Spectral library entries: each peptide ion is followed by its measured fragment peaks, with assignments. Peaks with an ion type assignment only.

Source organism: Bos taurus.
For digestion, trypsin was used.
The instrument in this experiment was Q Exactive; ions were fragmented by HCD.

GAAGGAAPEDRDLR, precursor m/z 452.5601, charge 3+
-----
288.203, 100 [y2]
578.789, 81 [y11++]
614.309, 34 [y12++]
550.278, 26 [y10++]
486.245, 14 [y8++]
450.730, 13 [y7++]
613.256, 12 [int(PEDRD)]
175.119, 11 [y1]
186.087, 11 [int(AGG)]
367.171, 11 [b6-H2O]
521.767, 9 [y9++]
200.103, 8 [b3]
883.429, 8 [y7-NH3]
257.124, 7 [b4]
280.169, 7 [y4++]
229.129, 6 [a4]
337.685, 5 [y5++]
446.889, 4 [prec-NH3+++]
442.217, 4 [y7-NH3++]
272.136, 3 [int(DR)]
559.334, 3 [y4]
-----
Confidence: 0.99

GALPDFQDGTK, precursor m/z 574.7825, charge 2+
-----
454.212, 100 [y8++]
907.417, 97 [y8]
810.364, 29 [y7]
695.337, 27 [y6]
603.242, 13 [int(PDFQD)]
213.087, 12 [int(PD)]
305.182, 12 [y3]
147.113, 12 [y1]
242.150, 10 [b3]
420.210, 8 [y4]
510.753, 7 [y9++]
185.092, 6 [int(PD-CO)]
889.407, 5 [y8-H2O]
548.269, 4 [y5]
445.206, 4 [y8-H2O++]
488.214, 4 [int(PDFQ)]
248.161, 3 [y2]
-----
Confidence: 0.99

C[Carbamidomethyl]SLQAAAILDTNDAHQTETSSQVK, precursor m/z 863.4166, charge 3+
-----
1015.496, 100 [y19++ isotope]
1014.998, 74 [y19++]
1050.516, 67 [y20++]
343.143, 62 [b3-H2O]
979.481, 58 [y18++]
887.417, 56 [y16++]
943.961, 53 [y17++]
248.070, 48 [b2]
361.153, 48 [b3]
830.877, 29 [y15++]
1106.031, 28 [y21-NH3++]
1114.541, 26 [y21++]
242.150, 26 [int(LQ)]
773.367, 25 [y14++]
1171.596, 23 [y22++ isotope]
1007.505, 23 [y9]
1144.568, 19 [b11]
489.215, 18 [b4]
1006.489, 18 [y19-NH3++]
879.446, 17 [y8]
220.076, 16 [a2]
560.256, 15 [b5]
147.113, 14 [y1]
1215.611, 14 [y11]
631.288, 14 [b6]
846.409, 12 [b16-H2O++]
230.059, 12 [b2-H2O]
1773.808, 11 [y16]
548.303, 11 [y5]
1171.095, 11 [y22++]
857.743, 10 [prec-NH3+++]
1105.546, 10 [y21-H2O++]
201.124, 10 [int(SL)]
815.406, 10 [b8]
-----
Confidence: 0.99

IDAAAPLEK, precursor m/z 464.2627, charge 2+
-----
486.293, 100 [y4]
699.404, 92 [y7]
814.430, 82 [y8]
229.118, 80 [b2]
201.124, 53 [a2]
147.113, 50 [y1]
557.333, 33 [y5]
628.365, 29 [y6]
276.157, 21 [y2]
258.145, 16 [y2-H2O]
300.155, 14 [b3]
340.186, 13 [int(PLE)]
214.119, 10 [int(AAA)]
329.147, 9 [int(DAAA)]
-----
Confidence: 0.99